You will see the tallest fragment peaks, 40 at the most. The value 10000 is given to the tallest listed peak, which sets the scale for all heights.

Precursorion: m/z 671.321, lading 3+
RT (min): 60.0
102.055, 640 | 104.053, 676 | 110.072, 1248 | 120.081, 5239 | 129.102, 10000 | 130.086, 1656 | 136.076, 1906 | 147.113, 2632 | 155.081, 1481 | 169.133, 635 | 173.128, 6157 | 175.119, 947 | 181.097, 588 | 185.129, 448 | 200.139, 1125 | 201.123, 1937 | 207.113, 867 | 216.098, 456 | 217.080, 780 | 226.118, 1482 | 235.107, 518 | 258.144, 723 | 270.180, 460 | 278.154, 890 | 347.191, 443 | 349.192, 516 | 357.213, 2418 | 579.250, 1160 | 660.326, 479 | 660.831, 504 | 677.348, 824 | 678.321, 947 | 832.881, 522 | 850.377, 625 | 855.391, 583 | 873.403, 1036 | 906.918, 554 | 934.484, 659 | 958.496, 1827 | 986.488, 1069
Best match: SLFSEEAANEEKSAATAEK
Match probability: 90%
PTMs: none; Molecular formula: C84H134N22O35; Share of listed intensity explained: 56%; Source protein: Steroid receptor RNA activator 1 (SRA1, Q9HD15); Organism: Homo sapiens; Precursor neutral mass: 2010.941 Da; Order not fixed by the main ion series: S1-L2, S4-E6, A7-E10, E11-K12, S13-T16, A17-E18
Assigned peaks:
102.055, 640 "E immonium" | 104.053, 676 "?" | 110.072, 1248 "?" | 120.081, 5239 "F immonium" | 129.102, 10000 "y1-H2O" | 130.086, 1656 "y1-NH3" | 136.076, 1906 "?" | 147.113, 2632 "y1" | 155.081, 1481 "?" | 169.133, 635 "?" | 173.128, 6157 "a2" | 175.119, 947 "?" | 181.097, 588 "?" | 185.129, 448 "?" | 200.139, 1125 "?" | 201.123, 1937 "b2" | 207.113, 867 "?" | 216.098, 456 "?" | 217.080, 780 "?" | 226.118, 1482 "?" | 235.107, 518 "?" | 258.144, 723 "y2-H2O" | 270.180, 460 "?" | 278.154, 890 "?" | 347.191, 443 "y3" | 349.192, 516 "?" | 357.213, 2418 "?" | 579.250, 1160 "?" | 660.326, 479 "y13²⁺" | 660.831, 504 "y13²⁺ isotope" | 677.348, 824 "y7" | 678.321, 947 "?" | 832.881, 522 "y16²⁺" | 850.377, 625 "?" | 855.391, 583 "?" | 873.403, 1036 "?" | 906.918, 554 "?" | 934.484, 659 "y9" | 958.496, 1827 "?" | 986.488, 1069 "?"

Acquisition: Sample: Homo sapiens. The sample: strain: ZR-75-1; material: cultured breast cancer cells; health: breast carcinoma cell line; method: label-free LC-MS/MS, Q Exactive. Protease for the digest: trypsin. Fragmentation | HCD.